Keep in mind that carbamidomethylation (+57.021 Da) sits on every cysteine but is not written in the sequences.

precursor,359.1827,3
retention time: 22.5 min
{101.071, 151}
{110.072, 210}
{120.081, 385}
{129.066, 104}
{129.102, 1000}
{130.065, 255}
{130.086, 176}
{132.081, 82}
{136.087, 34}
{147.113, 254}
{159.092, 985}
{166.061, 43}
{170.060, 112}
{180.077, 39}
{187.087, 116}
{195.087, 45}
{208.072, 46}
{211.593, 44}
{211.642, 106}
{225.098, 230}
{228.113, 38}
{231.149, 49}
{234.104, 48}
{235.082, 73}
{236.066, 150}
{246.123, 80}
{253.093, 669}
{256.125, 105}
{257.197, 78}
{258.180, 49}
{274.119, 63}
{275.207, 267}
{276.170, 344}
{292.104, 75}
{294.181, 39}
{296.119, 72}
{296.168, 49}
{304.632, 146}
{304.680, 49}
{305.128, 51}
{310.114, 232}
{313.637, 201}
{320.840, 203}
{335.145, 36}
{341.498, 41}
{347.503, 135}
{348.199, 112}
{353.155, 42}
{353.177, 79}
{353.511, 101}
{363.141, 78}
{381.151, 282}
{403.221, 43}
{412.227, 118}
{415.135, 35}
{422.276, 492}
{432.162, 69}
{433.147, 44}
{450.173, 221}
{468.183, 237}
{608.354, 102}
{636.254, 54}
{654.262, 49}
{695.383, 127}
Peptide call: DHGASWFKK
How sure: very strong, 99%
Elemental formula: C50H70N14O13 | Precursor error: +1.5 ppm | Cleavages seen: 8 of 8 | Order taken from the database: none
Identified fragments:
147.113,y1
275.207,y2
422.276,y3
211.642,y3++
608.354,y4
304.680,y4++
695.383,y5
348.199,y5++
412.227,y7++
320.840,y8+++
253.093,b2
310.114,b3
381.151,b4
468.183,b5
654.262,b6
129.102,y1-H2O
130.086,y1-NH3
257.197,y2-H2O
258.180,y2-NH3
296.168,y4-NH3++
403.221,y7-H2O++
235.082,b2-H2O
292.104,b3-H2O
363.141,b4-H2O
450.173,b5-H2O
636.254,b6-H2O
225.098,a2
353.155,a4
353.177,precursor-H2O+++
101.071,int. GA-CO
129.066,int. GA
195.087,int. HG
246.123,int. SW-CO
274.119,int. SW
276.170,int. FK
110.072,immonium H
120.081,immonium F
159.092,immonium W
353.511,precursor-H2O+++ isotope

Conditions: This sample is of Homo sapiens origin. Sample conditions: tag: TAP. Proteins were subjected to digestion with trypsin. Fragmented by HCD.